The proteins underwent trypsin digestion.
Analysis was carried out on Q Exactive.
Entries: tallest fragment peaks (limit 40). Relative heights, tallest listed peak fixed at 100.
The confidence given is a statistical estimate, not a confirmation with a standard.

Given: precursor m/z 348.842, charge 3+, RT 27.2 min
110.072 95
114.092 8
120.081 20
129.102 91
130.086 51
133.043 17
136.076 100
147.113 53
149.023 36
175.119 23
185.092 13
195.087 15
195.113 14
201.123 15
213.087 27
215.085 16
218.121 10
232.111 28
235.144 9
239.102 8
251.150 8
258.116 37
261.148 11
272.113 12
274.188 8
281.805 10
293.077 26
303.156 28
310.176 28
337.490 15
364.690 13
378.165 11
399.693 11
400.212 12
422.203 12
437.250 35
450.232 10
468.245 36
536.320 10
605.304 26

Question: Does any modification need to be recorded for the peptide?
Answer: No.

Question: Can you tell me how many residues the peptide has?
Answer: 9 residues long.

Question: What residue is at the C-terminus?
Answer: K, lysine.

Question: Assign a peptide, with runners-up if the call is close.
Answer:
#1 NPDIHGTYK (prob. 99%)

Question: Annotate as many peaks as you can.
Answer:
m/z 110.07: immonium H
m/z 129.10: y1-H2O
m/z 130.09: y1-NH3
m/z 136.08: immonium Y
m/z 147.11: y1
m/z 185.09: int PD-CO
m/z 195.09: int HG
m/z 213.09: int PD
m/z 251.15: int IH
m/z 303.16: y5++
m/z 310.18: y2
m/z 422.20: b4-H2O
m/z 450.23: y4-H2O
m/z 468.25: y4
m/z 605.30: y5

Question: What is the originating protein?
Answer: Pigment epithelium-derived factor (SERPINF1, Q95121, Bos taurus), residues 113 to 121; the same sequence is also encoded elsewhere (other genes: 2).

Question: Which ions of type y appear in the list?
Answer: y1, y2, y4 and y5.

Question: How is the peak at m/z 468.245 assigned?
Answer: m/z 468.245 = y4; the last 4 residues (GTYK), charge 1+.

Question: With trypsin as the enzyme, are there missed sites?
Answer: Zero missed sites.